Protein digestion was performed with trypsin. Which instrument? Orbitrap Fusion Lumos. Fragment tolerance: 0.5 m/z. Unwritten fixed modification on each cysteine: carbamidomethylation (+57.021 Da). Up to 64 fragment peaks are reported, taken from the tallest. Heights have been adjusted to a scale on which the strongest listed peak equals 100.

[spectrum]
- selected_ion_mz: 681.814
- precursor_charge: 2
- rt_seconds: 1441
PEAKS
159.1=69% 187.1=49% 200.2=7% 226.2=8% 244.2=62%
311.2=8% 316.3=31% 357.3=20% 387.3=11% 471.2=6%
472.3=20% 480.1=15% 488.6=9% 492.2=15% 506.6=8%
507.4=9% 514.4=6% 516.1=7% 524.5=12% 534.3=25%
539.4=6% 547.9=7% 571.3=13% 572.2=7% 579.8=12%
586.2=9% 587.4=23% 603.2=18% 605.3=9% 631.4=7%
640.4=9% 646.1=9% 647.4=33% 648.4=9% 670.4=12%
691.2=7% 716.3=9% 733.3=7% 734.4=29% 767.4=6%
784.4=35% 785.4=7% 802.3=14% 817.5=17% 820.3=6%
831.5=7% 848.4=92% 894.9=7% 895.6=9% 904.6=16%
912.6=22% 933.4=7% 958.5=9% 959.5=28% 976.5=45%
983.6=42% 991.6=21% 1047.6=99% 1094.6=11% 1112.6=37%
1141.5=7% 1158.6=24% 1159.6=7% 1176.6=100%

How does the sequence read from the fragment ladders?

Precursor: m/z 681.814; charge: 2+; neutral mass: 1361.613 Da.

Reading from the C-terminal end, the y series starts at water plus a proton (19.018):
y2 244.2: +225.2 = a gap that fits K/Q + P (order open)
y3 357.3: +113.1 = L/I
y4 472.3: +115.0 = D
y5 587.4: +115.1 = D
y6 734.4: +147.0 = a mass that would fit F, or M(+15.99)
y7 848.4: +114.0 = N
y8 976.5: +128.1 = K/Q
y9 1047.6: +71.1 = A
y10 1176.6: +129.0 = E
From the final y ion to the full peptide (MH+): 186.0 = a gap that fits W, or A + D, or E + G, or S + V (order open)

The b ladder begins at 1.007 (a proton) and is read from the N-terminus:
b? 187.1: +186.1 = a gap that fits W, or A + D, or E + G, or S + V (order open)
b? 316.3: +129.2 = E
b? 387.3: +71.0 = A

Together the steps give [gap 186.1]EA(K/Q)N[gap 147.0]DDL[gap 225.2], with each open stretch written as its mass. L is written for L/I.

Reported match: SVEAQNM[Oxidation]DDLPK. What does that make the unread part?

186.1: SV, 186.100 by calculation
147.0: M[Oxidation], 147.035 by calculation
225.2: PK, 225.148 by calculation
Whole peptide: calculated 1361.613 Da, measured 1361.613.

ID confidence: 0.99
Peaks accounted for: 1176.6 y10, 1047.6 y9, 848.4 y7, 159.1 a2, 244.2 y2, 187.1 b2, 976.5 y8, 316.3 b3, 734.4 y6, 959.5 y8-NH3, 1158.6 y10-H2O, 587.4 y5, 357.3 y3, 472.3 y4, 524.5 y9++, 387.3 b4, 958.5 y8-H2O, 716.3 y6-H2O, 226.2 y2-H2O, 831.5 y7-NH3